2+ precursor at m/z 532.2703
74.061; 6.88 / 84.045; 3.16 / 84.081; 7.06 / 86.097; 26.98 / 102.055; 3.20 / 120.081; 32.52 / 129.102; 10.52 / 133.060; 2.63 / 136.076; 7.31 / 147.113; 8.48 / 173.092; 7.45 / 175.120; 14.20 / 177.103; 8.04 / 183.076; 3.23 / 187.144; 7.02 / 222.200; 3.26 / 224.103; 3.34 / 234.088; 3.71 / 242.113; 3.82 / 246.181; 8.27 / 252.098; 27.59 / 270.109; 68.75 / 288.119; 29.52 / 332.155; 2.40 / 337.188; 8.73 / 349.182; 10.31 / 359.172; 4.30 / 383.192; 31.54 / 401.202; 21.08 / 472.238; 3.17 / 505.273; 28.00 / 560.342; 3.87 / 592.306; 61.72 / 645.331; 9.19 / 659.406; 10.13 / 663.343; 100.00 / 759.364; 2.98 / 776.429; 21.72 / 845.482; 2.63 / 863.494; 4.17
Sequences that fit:
1) [+27.9949]-ASTLASGVSSR (confidence 0.80)
2) AS[+27.9949]TLASGVSSR (confidence 0.05)
Same sequence; the site is what is uncertain.
Fragment matches (first sequence):
m/z 74.06: T immonium
m/z 86.10: L/I immonium
m/z 175.12: y1
m/z 270.11: b3-H2O
m/z 288.12: b3
m/z 332.16: y3-NH3
m/z 349.18: y3
m/z 383.19: b4-H2O
m/z 401.20: b4
m/z 472.24: b5
m/z 505.27: y5
m/z 592.31: y6
m/z 645.33: y7-H2O
m/z 663.34: y7
m/z 776.43: y8

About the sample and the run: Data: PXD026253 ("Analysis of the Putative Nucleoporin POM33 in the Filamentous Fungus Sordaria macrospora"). The sample was sourced from Sordaria macrospora. Conditions of this sample: material: mycelium; medium: biomalt maize medium (BMM), liquid; time: 3 days growth; extract: anti-TagRFP-T pulldown, in-gel tryptic digest. The proteins had been digested by trypsin. MS used: Q Exactive HF. These are deconvoluted peaks, so an ion of higher charge, the precursor included, can appear at its 1+ m/z.